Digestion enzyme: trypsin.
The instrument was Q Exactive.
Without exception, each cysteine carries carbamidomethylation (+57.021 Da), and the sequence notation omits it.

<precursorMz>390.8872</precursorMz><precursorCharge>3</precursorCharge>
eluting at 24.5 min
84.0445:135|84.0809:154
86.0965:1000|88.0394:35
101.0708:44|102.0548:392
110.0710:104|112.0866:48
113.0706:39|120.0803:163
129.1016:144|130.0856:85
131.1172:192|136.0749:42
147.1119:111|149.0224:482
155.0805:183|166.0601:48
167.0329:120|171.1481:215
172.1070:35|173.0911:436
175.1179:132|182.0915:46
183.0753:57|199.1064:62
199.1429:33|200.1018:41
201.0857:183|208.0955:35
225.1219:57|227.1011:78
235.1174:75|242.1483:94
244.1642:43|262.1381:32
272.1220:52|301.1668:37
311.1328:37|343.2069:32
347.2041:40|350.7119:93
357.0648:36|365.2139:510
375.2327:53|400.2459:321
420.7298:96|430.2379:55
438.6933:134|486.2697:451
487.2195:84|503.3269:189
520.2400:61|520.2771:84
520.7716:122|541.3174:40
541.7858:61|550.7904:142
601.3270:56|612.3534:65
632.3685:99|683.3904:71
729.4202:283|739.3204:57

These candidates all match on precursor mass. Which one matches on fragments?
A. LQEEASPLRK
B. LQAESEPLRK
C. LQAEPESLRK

Candidate C. Matched b and y ion counts: 2 for A, 4 for B and 6 for C.

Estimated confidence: firm
Explained peaks: [(84.0445, "imm. E-18"), (84.0809, "imm. K-17"), (86.0965, "imm. L/I"), (101.0708, "imm. Q"), (102.0548, "imm. E"), (112.0866, "imm. R-17"), (129.1016, "y_1-18"), (130.0856, "y_1-17"), (147.1119, "y_1"), (225.1219, "b_2-17"), (242.1483, "b_2"), (365.2139, "y_6(2+)"), (420.7298, "y_7-18(2+)"), (503.3269, "y_4"), (520.2771, "y_9-18(2+)"), (520.7716, "y_9-17(2+)"), (632.3685, "y_5"), (729.4202, "y_6")]